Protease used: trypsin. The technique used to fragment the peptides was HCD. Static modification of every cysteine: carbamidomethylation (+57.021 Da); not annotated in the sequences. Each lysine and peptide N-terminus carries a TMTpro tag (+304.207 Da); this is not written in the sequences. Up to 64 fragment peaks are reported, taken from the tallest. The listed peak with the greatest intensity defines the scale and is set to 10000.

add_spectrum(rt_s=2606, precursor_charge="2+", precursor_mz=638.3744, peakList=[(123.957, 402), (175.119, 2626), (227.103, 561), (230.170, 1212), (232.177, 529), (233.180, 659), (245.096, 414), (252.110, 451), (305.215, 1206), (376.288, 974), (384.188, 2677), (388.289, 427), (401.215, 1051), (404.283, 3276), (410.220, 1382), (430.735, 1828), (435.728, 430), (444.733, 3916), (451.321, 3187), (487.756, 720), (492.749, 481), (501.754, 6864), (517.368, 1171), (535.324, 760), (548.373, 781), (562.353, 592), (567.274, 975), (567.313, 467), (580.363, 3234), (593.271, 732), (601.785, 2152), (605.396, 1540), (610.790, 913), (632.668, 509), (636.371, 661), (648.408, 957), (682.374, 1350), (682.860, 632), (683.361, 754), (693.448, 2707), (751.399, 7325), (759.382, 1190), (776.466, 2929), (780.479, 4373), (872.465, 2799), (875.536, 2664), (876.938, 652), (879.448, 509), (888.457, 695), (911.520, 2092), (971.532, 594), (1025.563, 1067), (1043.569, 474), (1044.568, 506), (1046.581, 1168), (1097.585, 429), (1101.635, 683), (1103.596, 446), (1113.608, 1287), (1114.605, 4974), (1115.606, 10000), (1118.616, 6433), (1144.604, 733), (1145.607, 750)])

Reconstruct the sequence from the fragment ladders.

Converting the precursor at m/z 638.3744 (2+) to neutral mass gives 1274.734 Da.

y series, C-terminal end first, starting from the mass of water plus a proton (19.018):
y1 175.119: +156.101 = R
y3 401.215: +226.096 = a gap that may be E + P (this step gives no order)
y 759.382: +358.167 = a gap that this step does not resolve
y 872.465: +113.083 = L/I
Last y ion to MH+: 403.28 = V with the terminal +304.21

b series, N-terminal end first, starting from the mass of a proton (1.007):
b1 404.283: +403.276 = V with the terminal +304.21
b2 517.368: +113.085 = L/I
b3 648.408: +131.040 = M
b4 776.466: +128.058 = Q
b5 875.536: +99.070 = V
b7 1101.635: +226.099 = a gap that may be E + P (this step gives no order)
The whole peptide (MH+ - H2O) lies 156.10 above the last b ion, matching R

Combined: VLMQV(226.099 Da)R. These steps give only the mass of each gap. L stands for leucine or isoleucine, which have the same mass.

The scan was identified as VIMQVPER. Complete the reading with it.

The gap of 226.099 is PE, calculated 226.095.
Total: 1274.734 Da calculated, 1274.734 Da from the precursor.

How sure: almost certain
Fragment matches: 404.283 (b1) | 776.466 (b4) | 872.465 (y7) | 384.188 (y3-NH3) | 875.536 (b5) | 175.119 (y1) | 305.215 (whole tag) | 759.382 (y6) | 517.368 (b2) | 401.215 (y3) | 376.288 (a1) | 648.408 (b3) | 1101.635 (b7)